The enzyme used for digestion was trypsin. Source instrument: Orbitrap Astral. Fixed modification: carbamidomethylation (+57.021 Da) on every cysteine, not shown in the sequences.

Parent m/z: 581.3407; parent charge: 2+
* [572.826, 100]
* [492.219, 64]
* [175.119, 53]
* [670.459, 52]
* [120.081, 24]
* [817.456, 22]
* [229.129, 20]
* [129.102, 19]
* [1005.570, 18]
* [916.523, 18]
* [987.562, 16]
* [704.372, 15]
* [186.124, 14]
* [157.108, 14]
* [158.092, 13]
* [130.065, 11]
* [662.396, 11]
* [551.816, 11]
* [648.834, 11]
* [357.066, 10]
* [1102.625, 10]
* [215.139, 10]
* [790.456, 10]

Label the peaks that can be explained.
y1 (175.119); y6 (670.459); y9 (1005.570); b4 (492.219); b6 (704.372); b7 (817.456); b8 (916.523); b9 (987.562); y1-H2O (157.108); y1-NH3 (158.092); y2-NH3 (229.129); precursor-NH3²⁺ (572.826)

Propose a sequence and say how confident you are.
RGYDLVLVAR
Certainty: very high

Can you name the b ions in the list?
b4, b6, b7, b8 and b9.

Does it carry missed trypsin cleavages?
1; cleavage was missed after R1.